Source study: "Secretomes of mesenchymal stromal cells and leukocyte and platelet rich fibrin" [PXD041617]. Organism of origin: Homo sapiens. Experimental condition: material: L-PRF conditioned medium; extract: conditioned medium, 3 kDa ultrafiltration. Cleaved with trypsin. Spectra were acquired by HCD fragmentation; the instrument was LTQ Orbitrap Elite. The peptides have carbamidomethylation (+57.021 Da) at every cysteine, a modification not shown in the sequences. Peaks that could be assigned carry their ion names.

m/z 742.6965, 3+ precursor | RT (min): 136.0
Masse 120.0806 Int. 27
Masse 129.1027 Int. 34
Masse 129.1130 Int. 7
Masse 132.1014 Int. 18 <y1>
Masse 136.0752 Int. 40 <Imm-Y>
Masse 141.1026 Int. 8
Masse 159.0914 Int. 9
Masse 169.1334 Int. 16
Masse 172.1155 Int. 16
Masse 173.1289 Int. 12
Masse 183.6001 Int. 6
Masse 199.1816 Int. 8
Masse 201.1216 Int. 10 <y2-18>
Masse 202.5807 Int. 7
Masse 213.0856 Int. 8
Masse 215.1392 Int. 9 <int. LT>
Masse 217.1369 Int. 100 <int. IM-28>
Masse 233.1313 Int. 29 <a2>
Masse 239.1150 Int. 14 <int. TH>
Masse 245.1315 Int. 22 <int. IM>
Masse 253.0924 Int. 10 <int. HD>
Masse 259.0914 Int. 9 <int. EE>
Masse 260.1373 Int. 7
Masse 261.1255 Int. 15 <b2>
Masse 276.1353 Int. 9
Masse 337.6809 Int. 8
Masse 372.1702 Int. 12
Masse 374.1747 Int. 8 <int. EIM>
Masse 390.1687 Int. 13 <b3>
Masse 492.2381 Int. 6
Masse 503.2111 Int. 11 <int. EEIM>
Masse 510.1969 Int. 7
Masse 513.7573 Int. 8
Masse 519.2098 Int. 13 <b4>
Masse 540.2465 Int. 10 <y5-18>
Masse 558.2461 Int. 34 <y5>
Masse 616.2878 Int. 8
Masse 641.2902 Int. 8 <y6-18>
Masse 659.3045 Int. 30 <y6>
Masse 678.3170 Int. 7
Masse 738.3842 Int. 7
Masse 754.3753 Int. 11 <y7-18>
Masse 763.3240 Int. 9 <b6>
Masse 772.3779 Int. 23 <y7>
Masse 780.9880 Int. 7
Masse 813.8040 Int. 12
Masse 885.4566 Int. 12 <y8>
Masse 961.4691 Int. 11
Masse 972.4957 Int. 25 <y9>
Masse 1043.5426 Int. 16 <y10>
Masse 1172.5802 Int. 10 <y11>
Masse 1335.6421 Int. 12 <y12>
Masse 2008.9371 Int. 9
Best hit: M(ox)LEEIMKYEASILTHDSSI
Conf.: more likely than not
Could also be: MLEEIM(ox)KYEASILTHDSSI - less likely
The fragments leave the site open.
Protein: Fibrinogen gamma chain (FGG, P02679); Protein's organism: Homo sapiens; Precursor neutral mass: 2225.068 Da